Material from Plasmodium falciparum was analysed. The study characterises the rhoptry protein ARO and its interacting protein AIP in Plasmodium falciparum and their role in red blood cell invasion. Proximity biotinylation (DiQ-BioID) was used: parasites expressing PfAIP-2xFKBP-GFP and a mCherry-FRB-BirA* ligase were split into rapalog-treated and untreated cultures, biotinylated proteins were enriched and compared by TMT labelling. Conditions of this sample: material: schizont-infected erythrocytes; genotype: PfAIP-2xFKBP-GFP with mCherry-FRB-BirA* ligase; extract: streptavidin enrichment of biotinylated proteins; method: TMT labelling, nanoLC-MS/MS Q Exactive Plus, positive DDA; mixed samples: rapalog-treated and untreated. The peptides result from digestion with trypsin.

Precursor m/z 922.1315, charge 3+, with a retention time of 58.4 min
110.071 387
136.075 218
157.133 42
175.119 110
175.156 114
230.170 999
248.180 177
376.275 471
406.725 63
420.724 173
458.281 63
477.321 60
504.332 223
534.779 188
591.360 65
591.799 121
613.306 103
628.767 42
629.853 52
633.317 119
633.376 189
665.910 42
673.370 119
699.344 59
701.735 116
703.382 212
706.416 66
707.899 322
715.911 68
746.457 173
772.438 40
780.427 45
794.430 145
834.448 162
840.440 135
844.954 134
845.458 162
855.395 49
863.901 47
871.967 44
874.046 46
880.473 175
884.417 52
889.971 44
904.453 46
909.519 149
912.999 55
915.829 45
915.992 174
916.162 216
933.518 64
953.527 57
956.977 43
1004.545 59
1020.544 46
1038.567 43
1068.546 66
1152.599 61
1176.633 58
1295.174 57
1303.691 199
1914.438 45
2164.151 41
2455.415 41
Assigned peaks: y1+ 376.275, y2+ 504.332, y3+ 633.376, y4+ 746.457, y5+ 909.519, y6+ 1038.567, y7+ 1152.599, b2+ 458.281, b5+ 703.382, b6+ 840.440, b6++ 420.724, b7+ 953.527, b8+ 1068.546, b8++ 534.779, b9++ 591.799, b11++ 699.344, y6-H2O+ 1020.544, b10-H2O++ 633.317, b14-NH3++ 855.395, Imm-H 110.071, Imm-Y 136.075, intact tag 230.170
Best candidate: (tmt)-IN(deam)GTSHLDNTNTNNEYLEQK(tmt), 95%
Mods: a TMT 6/10/11-plex tag on the N-terminus, deamidation on N2 and a TMT 6/10/11-plex tag on K20; Chemical formula: C111[13C]8H188N30[15N]2O43; Intensity explained: 53%; Bond coverage: 14 of 19; Source protein: Proteasome activator complex subunit 4, putative (PF3D7_0812100, Q8IAV6); Observed mass: 2763.373 Da; Order taken from the database: I1-N2, G3-S5, T10-N11, T12-N13